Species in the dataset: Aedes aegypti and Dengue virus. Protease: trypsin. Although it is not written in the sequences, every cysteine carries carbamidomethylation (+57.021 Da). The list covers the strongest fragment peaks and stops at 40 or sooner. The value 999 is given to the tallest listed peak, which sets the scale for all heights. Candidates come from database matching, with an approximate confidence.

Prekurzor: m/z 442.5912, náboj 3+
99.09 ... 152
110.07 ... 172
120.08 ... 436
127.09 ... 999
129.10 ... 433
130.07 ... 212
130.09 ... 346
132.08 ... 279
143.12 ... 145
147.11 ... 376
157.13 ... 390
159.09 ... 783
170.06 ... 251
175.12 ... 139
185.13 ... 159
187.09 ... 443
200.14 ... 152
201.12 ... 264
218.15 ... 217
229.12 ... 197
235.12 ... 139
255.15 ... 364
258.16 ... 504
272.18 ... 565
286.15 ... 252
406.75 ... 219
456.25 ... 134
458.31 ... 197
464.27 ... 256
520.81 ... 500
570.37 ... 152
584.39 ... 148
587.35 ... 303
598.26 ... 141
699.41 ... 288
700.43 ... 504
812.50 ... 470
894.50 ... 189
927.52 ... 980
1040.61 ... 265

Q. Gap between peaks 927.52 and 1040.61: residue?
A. Spacing 113.09 -> leucine or isoleucine (L/I), residue mass 113.08.

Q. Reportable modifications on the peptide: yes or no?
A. None.

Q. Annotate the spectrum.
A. 147.11 is y1 +K, 218.15 is y2 +A, 570.37 is y5 +RPV, 699.41 is y6 +E, 812.50 is y7 +L, 406.75 is y7(2+), 927.52 is y8 +D, 464.27 is y8(2+), 1040.61 is y9 +L, 520.81 is y9(2+), 286.15 is b2 +VW, 129.10 is y1-H2O, 130.09 is y1-NH3, 201.12 is y2-NH3, 258.16 is a2, 229.12 is int LD, 159.09 is immonium W

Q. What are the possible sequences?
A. {"VWLDLERPVAK": "firm"}

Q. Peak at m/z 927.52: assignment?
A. The signal at m/z 927.52 corresponds to y8, namely the last 8 residues (DLERPVAK), charge 1+.

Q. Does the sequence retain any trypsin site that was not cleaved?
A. No, none.

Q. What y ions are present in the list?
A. y1, y2, y5, y6, y7, y8 and y9.

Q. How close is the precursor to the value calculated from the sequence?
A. Calculation gives m/z 442.5907, hence an error of +1.1 ppm.